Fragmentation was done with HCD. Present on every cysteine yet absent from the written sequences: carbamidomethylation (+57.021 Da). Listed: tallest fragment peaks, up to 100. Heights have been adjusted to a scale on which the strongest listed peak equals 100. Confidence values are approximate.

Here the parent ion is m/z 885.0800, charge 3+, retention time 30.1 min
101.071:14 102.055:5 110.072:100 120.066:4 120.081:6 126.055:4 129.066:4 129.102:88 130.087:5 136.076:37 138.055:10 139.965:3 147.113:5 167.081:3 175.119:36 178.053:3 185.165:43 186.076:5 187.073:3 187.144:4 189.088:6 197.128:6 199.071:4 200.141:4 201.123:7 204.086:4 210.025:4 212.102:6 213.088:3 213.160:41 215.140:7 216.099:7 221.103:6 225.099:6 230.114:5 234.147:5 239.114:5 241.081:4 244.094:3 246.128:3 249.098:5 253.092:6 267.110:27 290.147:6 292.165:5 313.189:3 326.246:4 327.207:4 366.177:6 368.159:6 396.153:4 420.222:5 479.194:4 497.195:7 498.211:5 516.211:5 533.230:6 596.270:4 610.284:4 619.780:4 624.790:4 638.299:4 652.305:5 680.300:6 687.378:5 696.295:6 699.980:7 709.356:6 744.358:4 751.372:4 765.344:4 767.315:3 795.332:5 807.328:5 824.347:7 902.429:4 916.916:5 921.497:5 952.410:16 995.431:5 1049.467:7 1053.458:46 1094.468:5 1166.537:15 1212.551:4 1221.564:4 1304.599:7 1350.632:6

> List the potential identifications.
- IVITEHEVAQDDHLTQQYNEDR	90%

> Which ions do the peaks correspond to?
110.072 immonium H
1053.458 y8
185.165 a2
213.160 b2
136.076 immonium Y
175.119 y1
267.110 int EH
952.410 y7
1166.537 y9
101.071 immonium Q
497.195 int TEHE
216.099 int QD-CO
1049.467 y17++
215.140 int IT
824.347 y6
368.159 int TEH
696.295 y5
253.092 int DH
290.147 y2
225.099 int DH-CO
212.102 int TQ-H2O
366.177 int HEV
533.230 y4
1350.632 b12
197.128 int IT-H2O
249.098 int EH-H2O
652.305 y10++
921.497 b8
102.055 immonium E
516.211 y4-NH3
807.328 y6-NH3
230.114 int TQ
239.114 int EH-CO
1212.551 y20-NH3++
744.358 b13++
396.153 int EHE
326.246 b3
187.144 int IT-CO
244.094 int QD

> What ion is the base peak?
The ion immonium H gives the peak at m/z 110.072; it corresponds to the immonium ion of histidine.